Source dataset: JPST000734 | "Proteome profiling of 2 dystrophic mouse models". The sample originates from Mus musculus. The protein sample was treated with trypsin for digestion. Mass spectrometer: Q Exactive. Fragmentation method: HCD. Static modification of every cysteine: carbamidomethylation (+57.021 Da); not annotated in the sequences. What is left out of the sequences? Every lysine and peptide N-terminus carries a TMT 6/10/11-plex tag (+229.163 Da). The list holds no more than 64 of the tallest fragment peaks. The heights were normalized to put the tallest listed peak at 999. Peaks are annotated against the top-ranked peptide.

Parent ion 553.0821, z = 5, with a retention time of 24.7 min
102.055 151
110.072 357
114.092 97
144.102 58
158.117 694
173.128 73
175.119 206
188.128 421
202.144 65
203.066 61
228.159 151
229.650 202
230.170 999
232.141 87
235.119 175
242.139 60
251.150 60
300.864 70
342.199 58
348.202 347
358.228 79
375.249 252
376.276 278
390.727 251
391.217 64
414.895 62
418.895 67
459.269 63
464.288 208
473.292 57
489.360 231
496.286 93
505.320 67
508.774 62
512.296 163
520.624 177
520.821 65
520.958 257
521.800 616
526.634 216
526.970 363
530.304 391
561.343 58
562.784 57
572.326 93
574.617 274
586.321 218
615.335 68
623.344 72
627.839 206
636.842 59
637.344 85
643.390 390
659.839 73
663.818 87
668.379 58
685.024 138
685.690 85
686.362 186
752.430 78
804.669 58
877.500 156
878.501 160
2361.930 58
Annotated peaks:
cleaved tag	230.170
y5	530.304
y6	643.390
imm. H	110.072
internal PHI	348.202
y7++	390.727
y1	175.119
y8 isotope	878.501
y8	877.500
imm. E	102.055
b4++	496.286
y12++	663.818
y2	232.141
b1	358.228
b7-H2O++	659.839
y4	459.269
y10++	562.784
Interpretation: QM(ox)EKDETVSDCSPHIANIGR [99%]
Elemental formula: C108[13C]8H191N31[15N]2O40S2 | Source protein: F-actin-capping protein subunit beta (Capzb, P47757) | Taxon: Mus musculus | Residues whose order the peaks leave open: M2-K4, D5-V8, S9-D10, C11-S12, N17-I18